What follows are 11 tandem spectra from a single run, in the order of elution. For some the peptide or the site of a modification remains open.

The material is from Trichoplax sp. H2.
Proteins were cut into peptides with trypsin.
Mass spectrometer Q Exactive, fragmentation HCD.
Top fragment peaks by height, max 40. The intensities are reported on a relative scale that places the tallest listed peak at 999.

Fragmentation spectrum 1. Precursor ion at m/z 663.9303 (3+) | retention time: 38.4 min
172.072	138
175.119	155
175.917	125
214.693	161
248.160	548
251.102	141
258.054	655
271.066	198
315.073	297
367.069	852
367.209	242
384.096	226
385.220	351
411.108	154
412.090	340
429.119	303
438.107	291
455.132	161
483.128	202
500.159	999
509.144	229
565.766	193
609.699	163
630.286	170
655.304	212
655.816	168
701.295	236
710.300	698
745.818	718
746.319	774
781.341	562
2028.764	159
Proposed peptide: C(cam)N(-nh3)GNAAC(cam)ESHDKYDHTK
Confidence in the match: medium
Could also be: C(cam)NGN(-nh3)AAC(cam)ESHDKYDHTK, very low
Positional isomers that this scan does not fully resolve.
Observed mass: 1988.769 Da
Peaks accounted for for the first candidate: 172.072 int(GN), 248.160 y2, 258.054 b2, 315.073 b3, 367.209 y3-H2O, 385.220 y3, 411.108 b4-H2O, 412.090 b4-NH3, 429.119 b4, 483.128 b5-NH3, 500.159 b5, 565.766 y9++, 630.286 y10++, 701.295 y11-H2O++, 710.300 y11++, 745.818 y12++, 746.319 y12++ isotope, 781.341 y13++

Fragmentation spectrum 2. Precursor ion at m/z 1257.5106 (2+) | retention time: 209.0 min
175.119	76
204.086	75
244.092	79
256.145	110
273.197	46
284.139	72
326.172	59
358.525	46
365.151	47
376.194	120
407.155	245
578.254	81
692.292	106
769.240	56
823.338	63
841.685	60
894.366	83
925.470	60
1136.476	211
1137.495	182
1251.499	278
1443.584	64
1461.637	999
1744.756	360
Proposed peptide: NEYSDC(cam)PWPIDGGQAMNSDSNR as its M+1 isotope
Confidence in the match: high
Mods: carbamidomethylation on C6
Protein match: Lethal giant larvae homologue 2 domain-containing protein (TRIADDRAFT_31093, B3S8G3)
Observed mass: 2513.007 Da (M+1 peak)
Order not fixed by the main ion series: N1-E2, S4-C6, P7-W8, P9-I10, G12-Q14, S18-D19, S20-N21
Peaks accounted for: 175.119 y1, 244.092 b2, 256.145 int(PW-CO), 284.139 int(PW), 326.172 int(PID), 376.194 y3, 407.155 b3, 578.254 y5, 692.292 y6, 769.240 b6, 823.338 y7, 894.366 y8, 1136.476 y11, 1251.499 y12, 1461.637 y14, 1744.756 y16

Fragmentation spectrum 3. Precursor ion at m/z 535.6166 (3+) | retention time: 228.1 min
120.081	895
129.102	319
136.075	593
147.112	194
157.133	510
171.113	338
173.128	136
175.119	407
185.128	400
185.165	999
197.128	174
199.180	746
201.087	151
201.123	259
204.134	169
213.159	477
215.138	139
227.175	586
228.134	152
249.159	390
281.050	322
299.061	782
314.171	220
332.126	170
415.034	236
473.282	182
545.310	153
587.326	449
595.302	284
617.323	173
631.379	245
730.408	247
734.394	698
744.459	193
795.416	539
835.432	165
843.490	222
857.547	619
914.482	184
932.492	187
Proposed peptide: IAEMLNPTFNANLR as its M+1 isotope
Confidence in the match: high
Mods: none
Protein match: Gamma-glutamyltransferase (TRIADDRAFT_59244, B3S594)
Observed mass: 1603.828 Da (M+1 peak)
Order not fixed by the main ion series: I1-A2, M4-N6, P7-T8, A11-L13
Peaks accounted for: 120.081 F immonium, 157.133 a2, 175.119 y1, 185.128 b2, 314.171 b3, 332.126 int(AEM), 473.282 y4, 587.326 y5, 734.394 y6, 914.482 y8-H2O, 932.492 y8

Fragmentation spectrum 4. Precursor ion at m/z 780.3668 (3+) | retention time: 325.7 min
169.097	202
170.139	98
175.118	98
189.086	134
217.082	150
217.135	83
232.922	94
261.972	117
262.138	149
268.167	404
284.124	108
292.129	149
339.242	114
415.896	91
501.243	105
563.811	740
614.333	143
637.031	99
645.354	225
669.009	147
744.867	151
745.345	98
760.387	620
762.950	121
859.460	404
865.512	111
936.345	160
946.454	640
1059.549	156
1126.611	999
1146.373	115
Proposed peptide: DTSDTSEAEYLPGLVDGLDNVK as its M+1 isotope
Confidence in the match: fairly high
Mods: none
Protein match: RCC1-like domain-containing protein (TRIADDRAFT_58118, B3S0X4)
Observed mass: 2338.079 Da (M+1 peak)
Order not fixed by the main ion series: D1-T2, S3-E9, Y10-L11, P12-L14, G17-K22
Peaks accounted for: 189.086 a2, 217.082 b2, 268.167 int(LPG), 563.811 y11++, 645.354 y6, 760.387 y7, 859.460 y8, 936.345 b9, 1126.611 y11

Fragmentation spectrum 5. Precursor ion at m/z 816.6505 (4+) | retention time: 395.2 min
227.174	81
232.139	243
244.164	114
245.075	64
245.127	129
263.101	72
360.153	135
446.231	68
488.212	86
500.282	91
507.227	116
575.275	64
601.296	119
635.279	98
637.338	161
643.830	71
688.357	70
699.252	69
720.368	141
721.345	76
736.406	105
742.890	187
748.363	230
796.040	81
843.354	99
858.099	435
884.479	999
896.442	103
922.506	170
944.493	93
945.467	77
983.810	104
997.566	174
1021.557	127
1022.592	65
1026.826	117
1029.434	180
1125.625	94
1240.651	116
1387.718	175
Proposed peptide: ALEDFDPDSSHELSLQKDDVVSVVHAANPK as its M+1 isotope
Confidence in the match: fairly high
Mods: none
Protein match: SH3 domain-containing protein (TRIADDRAFT_59818, B3S6I6)
Observed mass: 3262.573 Da (M+1 peak)
Order not fixed by the main ion series: A1-L2, D4-F5, P7-V21, S22-V23, A26-N28, P29-K30
Peaks accounted for: 244.164 y2, 360.153 int(FDP), 500.282 y5, 637.338 y6, 736.406 y7, 858.099 y24+++, 896.442 y25+++, 922.506 y9, 983.810 y27+++, 1026.826 y28+++

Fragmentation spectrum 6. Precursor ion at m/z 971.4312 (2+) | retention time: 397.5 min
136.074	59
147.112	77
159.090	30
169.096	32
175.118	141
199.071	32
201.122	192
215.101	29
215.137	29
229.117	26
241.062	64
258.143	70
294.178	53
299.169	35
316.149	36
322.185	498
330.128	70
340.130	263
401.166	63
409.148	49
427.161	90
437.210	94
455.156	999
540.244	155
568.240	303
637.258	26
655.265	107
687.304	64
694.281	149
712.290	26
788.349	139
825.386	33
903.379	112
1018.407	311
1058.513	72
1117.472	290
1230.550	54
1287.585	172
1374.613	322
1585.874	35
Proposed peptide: C(pyrocam)PVDISGLVDDTSYDFR
Confidence in the match: medium
Observed mass: 1940.848 Da
Peaks accounted for: 136.074 Y immonium, 175.118 y1, 201.122 int(IS), 215.101 int(VD), 229.117 int(DI), 241.062 b2, 258.143 int(ISG), 316.149 int(DIS), 322.185 y2, 330.128 int(VDD), 340.130 b3, 427.161 a4, 437.210 y3, 455.156 b4, 540.244 a5, 568.240 b5, 637.258 b6-H2O, 655.265 b6, 687.304 y5, 694.281 b7-H2O, 712.290 b7, 788.349 y6, 825.386 b8, 903.379 y7, 1018.407 y8, 1117.472 y9, 1230.550 y10, 1287.585 y11, 1374.613 y12

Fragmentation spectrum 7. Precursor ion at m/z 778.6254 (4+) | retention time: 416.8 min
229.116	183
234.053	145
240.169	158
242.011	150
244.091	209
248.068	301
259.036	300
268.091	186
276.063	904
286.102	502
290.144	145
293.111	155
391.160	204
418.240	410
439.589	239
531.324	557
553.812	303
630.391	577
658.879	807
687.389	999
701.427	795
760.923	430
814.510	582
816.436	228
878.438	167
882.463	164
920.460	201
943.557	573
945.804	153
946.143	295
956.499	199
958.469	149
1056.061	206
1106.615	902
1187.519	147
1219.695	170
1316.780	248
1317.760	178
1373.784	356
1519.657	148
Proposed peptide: DC(cam)TEEDLHSLFDQFGPIYELAVIKDR as its M+1 isotope
Confidence in the match: high
Mods: carbamidomethylation on C2
Observed mass: 3110.472 Da (M+1 peak)
Order not fixed by the main ion series: D1-C2, T3-H8, S9-F11, D12-Q13, D25-R26
Peaks accounted for: 229.116 int(DL), 244.091 int(DQ), 248.068 a2, 276.063 b2, 290.144 y2, 293.111 int(YE), 391.160 int(FDQ), 418.240 y3, 439.589 y11+++, 531.324 y4, 553.812 y9++, 630.391 y5, 658.879 y11++, 687.389 y12++, 701.427 y6, 760.923 y13++, 814.510 y7, 816.436 y14-NH3++, 882.463 y15++, 943.557 y8, 945.804 y24+++, 946.143 y24+++ isotope, 1056.061 y18++, 1106.615 y9, 1219.695 y10, 1373.784 y12

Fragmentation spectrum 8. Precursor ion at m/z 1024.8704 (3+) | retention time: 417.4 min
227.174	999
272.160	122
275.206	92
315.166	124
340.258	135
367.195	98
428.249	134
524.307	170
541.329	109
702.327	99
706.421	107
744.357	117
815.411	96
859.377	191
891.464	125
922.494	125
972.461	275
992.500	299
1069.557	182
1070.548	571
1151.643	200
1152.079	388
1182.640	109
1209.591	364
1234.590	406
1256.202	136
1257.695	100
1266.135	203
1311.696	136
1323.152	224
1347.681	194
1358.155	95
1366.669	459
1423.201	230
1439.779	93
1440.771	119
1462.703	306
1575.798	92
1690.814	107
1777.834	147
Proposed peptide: LLISNLDYGVSDNDIKELFSEFGNLKK as its M+1 isotope
Confidence in the match: high
Mods: none
Protein match: RRM domain-containing protein (TRIADDRAFT_53742, B3RQ16)
Observed mass: 3071.589 Da (M+1 peak)
Order not fixed by the main ion series: G9-V10, S11-D12, N13-I15, S20-E21, F22-L25
Peaks accounted for: 227.174 b2, 275.206 y2, 315.166 int(ISN), 340.258 b3, 428.249 int(LISN), 524.307 b5-NH3, 541.329 b5, 706.421 y6, 891.464 y15++, 922.494 y8, 992.500 y17++, 1069.557 y9, 1070.548 y19++, 1152.079 y20++, 1182.640 y10, 1209.591 y21++, 1266.135 y22++, 1311.696 y11, 1323.152 y23++, 1358.155 y24-NH3++, 1366.669 y24++, 1423.201 y25++, 1439.779 y12, 1440.771 y12 isotope

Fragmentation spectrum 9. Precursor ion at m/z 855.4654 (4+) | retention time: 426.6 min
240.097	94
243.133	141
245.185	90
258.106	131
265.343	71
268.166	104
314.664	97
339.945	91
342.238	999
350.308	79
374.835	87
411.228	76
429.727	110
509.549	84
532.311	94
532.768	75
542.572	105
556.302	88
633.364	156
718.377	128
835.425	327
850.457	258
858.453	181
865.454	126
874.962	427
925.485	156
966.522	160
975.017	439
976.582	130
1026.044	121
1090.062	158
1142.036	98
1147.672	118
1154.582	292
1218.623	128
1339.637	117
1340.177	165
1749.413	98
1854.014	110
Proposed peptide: VPSHVLSDPAEIDKFLTVTEEQLEVVSLPIL as its M+1 isotope
Confidence in the match: fairly high
Mods: none
Protein match: TIP41-like protein (TRIADDRAFT_56416, B3RY27)
Observed mass: 3417.832 Da (M+1 peak)
Order not fixed by the main ion series: V1-L6, S7-D8, P9-L16, T19-E20, L23-L28
Peaks accounted for: 240.097 int(EQ-H2O), 243.133 int(EI), 245.185 y2, 258.106 int(EQ), 342.238 y3, 633.364 b6, 835.425 b8, 874.962 b16++, 925.485 b17++, 975.017 b18++, 1090.062 b20++, 1154.582 b21++, 1218.623 b22++

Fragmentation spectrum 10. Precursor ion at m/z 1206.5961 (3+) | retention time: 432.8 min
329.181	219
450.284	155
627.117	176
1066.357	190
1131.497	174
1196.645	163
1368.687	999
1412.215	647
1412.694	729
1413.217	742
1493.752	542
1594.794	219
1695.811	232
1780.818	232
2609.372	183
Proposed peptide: VQTTSNYSPEEAFSNALTDLISELNVLDDRFK as its M+1 isotope
Confidence in the match: low
Could also be: VQTTSN(deam)YSPEEAFSNALTDLISELNVLDDRFK, very low
The extra dalton could be deamidation or an isotope peak.
Observed mass: 3616.766 Da (M+1 peak)
Peaks accounted for for the first candidate: 329.181 b3, 450.284 y3, 1368.687 y24++, 1412.215 y25++, 1493.752 y26++

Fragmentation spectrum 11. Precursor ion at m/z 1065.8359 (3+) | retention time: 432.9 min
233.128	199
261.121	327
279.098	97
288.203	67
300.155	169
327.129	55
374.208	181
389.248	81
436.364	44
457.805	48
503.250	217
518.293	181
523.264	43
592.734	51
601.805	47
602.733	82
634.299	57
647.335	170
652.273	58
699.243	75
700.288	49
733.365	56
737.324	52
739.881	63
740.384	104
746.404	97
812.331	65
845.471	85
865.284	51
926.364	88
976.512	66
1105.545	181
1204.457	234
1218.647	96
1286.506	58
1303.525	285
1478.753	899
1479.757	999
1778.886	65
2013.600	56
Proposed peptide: C(cam)PDPNDLNYDVIGELPYLEMVVEETLR as its M+2 isotope
Confidence in the match: fairly high
Mods: carbamidomethylation on C1
Protein match: Cytochrome P450 (TRIADDRAFT_56209, B3RXH3)
Observed mass: 3194.486 Da (M+2 peak)
Order not fixed by the main ion series: C1-D6, Y9-D10, I12-L15, P16-Y17, L26-R27
Peaks accounted for: 233.128 int(PY-CO), 261.121 int(PY), 279.098 int(YD), 288.203 y2, 300.155 int(IGE), 327.129 int(DPN), 374.208 int(LPY), 389.248 y3, 503.250 int(ELPY), 518.293 y4, 647.335 y5, 699.243 b6, 739.881 y12++, 740.384 y12++ isotope, 746.404 y6, 812.331 b7, 845.471 y7, 926.364 b8, 976.512 y8, 1105.545 y9, 1204.457 b10, 1218.647 y10, 1286.506 b11-NH3, 1303.525 b11, 1478.753 y12, 1479.757 y12 isotope